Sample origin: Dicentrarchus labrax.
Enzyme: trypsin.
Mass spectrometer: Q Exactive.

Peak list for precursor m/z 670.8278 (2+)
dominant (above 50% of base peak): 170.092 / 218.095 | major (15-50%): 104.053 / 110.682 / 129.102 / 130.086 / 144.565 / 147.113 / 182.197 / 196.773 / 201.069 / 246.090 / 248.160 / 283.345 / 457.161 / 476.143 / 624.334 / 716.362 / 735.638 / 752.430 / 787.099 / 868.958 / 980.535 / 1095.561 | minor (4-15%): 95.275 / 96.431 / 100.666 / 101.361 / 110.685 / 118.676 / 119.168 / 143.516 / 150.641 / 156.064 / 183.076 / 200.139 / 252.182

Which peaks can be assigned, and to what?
[(104.053, "imm. M"), (129.102, "y1-18"), (130.086, "y1-17"), (147.113, "y1"), (218.095, "a2"), (246.090, "b2"), (248.160, "y2"), (476.143, "b4"), (624.334, "y5"), (752.430, "y6"), (980.535, "y8"), (1095.561, "y9")]

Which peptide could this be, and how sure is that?
NMDDIKNVYTK - 99%

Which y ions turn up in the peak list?
y1, y2, y5, y6, y8 and y9.